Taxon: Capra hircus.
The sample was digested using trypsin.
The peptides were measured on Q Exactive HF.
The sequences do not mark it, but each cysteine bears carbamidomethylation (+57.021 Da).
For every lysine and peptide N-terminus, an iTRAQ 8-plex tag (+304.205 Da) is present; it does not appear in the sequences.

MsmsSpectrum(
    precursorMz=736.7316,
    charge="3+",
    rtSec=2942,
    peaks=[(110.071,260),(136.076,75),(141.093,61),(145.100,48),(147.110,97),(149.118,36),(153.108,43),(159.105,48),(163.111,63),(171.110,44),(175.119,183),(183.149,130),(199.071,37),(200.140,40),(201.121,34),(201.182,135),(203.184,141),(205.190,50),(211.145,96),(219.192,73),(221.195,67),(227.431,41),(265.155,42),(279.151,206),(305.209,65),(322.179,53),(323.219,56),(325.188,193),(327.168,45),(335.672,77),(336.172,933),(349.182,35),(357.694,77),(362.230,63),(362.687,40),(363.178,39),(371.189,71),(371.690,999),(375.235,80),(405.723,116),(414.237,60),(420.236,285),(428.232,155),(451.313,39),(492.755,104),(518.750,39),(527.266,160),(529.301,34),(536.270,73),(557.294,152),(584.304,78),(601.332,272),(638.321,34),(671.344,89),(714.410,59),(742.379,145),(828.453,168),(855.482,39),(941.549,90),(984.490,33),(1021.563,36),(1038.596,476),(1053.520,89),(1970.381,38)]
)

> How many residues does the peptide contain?
Its length is 17 residues.

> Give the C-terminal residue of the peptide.
Residue: arginine (R).

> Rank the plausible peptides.
  DHNALESVPLNLPESLR | 0.99

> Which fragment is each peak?
175.119 (y1 +R) | 375.235 (y3 +SL) | 601.332 (y5 +PE) | 714.410 (y6 +L) | 828.453 (y7 +N) | 941.549 (y8 +L) | 1038.596 (y9 +P) | 420.236 (b1 +D) | 557.294 (b2 +H) | 279.151 (b2²⁺) | 671.344 (b3 +N) | 336.172 (b3²⁺) | 742.379 (b4 +A) | 371.690 (b4²⁺) | 428.232 (b5²⁺ +L) | 984.490 (b6 +E) | 492.755 (b6²⁺) | 536.270 (b7²⁺ +S) | 584.304 (y5-NH3) | 405.723 (y7-H2O²⁺) | 1021.563 (y9-NH3) | 327.168 (b3-H2O²⁺) | 362.687 (b4-H2O²⁺) | 363.178 (b4-NH3²⁺) | 1053.520 (b7-H2O) | 527.266 (b7-H2O²⁺) | 529.301 (a2) | 183.149 (int(PL-CO)) | 201.121 (int(SL)) | 211.145 (int(PL)) | 325.188 (int(PLN)) | 110.071 (imm. H) | 305.209 (intact tag)

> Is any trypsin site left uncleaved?
Missed sites: 0.